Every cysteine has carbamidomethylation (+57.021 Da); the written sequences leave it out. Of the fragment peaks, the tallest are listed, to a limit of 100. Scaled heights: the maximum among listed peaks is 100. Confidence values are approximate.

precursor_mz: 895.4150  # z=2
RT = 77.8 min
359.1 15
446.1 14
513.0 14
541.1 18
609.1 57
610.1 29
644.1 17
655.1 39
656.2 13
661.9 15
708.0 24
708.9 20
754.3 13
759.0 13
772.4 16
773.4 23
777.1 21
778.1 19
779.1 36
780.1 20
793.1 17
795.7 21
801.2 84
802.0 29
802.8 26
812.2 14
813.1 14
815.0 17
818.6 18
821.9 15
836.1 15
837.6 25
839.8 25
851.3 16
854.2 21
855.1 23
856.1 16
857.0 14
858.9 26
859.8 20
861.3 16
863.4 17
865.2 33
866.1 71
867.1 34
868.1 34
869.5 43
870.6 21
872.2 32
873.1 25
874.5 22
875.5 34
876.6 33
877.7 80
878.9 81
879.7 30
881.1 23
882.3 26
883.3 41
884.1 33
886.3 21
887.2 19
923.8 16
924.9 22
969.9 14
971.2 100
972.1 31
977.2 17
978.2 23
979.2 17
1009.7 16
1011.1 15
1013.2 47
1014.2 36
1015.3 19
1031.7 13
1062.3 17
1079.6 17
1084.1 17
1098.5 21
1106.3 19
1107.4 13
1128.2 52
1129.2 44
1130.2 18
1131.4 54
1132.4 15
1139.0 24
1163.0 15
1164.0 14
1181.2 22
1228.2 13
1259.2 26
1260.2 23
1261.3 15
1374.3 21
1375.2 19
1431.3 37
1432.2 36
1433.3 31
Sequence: GMGLGDMDFSAVYEAVK
Conf.: almost certain, 99%
Mods: none | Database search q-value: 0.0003
Marked peaks: y(15)++ (801.2); y(8) (866.1); y(5) (609.1); y(10) (1128.2); y(9) (1013.2); y(10) isotope (1129.2); y(13) (1431.3); y(7) (779.1); y(13) isotope (1432.2); y(9) isotope (1014.2); y(8) isotope (867.1); y(5) isotope (610.1); y(11) (1259.2); y(6) (708.0); y(11) isotope (1260.2); b(12) (1181.2); precursor-H2O++ (886.3); b(8) (777.1); y(12) (1374.3); y(7) isotope (780.1); y(12) isotope (1375.2); b(7)-H2O (644.1); b(7) (661.9); b(10) (1011.1); y(4) (446.1); b(6)-H2O (513.0); b(8)-H2O (759.0)

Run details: Protease for the digest: trypsin. The experiment used CID for fragmentation. Fragment m/z values are accurate only to about 0.5.